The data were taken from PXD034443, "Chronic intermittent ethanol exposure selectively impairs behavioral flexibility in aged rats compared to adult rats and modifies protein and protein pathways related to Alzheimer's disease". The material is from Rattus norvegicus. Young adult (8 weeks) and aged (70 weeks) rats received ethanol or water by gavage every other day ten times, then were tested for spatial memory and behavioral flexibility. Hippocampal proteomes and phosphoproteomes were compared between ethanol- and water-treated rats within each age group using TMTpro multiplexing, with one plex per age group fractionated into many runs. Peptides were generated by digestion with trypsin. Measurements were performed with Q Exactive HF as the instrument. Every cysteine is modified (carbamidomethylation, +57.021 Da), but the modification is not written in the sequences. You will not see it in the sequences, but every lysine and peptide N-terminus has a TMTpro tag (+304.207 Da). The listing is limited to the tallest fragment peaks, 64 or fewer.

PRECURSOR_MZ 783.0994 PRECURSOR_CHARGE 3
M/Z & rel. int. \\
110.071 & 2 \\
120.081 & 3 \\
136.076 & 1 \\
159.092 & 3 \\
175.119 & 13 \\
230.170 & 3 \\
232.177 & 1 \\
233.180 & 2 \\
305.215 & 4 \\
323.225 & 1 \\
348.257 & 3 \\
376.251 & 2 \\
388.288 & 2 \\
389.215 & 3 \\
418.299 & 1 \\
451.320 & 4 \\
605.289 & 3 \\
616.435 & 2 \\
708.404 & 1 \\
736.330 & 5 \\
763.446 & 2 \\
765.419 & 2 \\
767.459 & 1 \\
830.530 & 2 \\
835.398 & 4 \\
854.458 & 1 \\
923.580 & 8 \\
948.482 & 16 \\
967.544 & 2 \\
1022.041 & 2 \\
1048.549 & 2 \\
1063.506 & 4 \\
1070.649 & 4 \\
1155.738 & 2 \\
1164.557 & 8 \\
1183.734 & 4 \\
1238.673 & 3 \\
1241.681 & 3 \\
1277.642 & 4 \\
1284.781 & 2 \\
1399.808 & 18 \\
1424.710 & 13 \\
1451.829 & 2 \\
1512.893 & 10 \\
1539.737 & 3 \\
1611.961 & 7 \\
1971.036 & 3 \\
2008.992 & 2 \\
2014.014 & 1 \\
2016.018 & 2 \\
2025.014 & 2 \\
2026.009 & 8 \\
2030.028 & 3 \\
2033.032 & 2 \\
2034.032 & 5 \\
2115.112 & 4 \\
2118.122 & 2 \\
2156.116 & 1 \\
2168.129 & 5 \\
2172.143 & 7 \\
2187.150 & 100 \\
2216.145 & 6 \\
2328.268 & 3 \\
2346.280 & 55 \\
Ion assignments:
120.081 → immonium F
175.119 → y1
305.215 → whole tag
348.257 → a1
376.251 → b1
389.215 → y3
605.289 → y5
736.330 → y6
835.398 → y7
923.580 → b3
948.482 → y8
1063.506 → y9
1070.649 → b4
1155.738 → a5
1164.557 → y10
1183.734 → b5
1277.642 → y11
1284.781 → b6
1399.808 → b7
1424.710 → y12
1512.893 → b8
1539.737 → y13
1611.961 → b9
Interpretation: AKDFLTDLVMSEVDR, probability 99%
Theoretical neutral mass: 2346.2750 Da; Precursor error: +0.6 ppm; Intensity explained: 36%; Backbone bonds with an ion: 12 of 14; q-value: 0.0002; Residues whose order the peaks leave open: S11-E12, V13-D14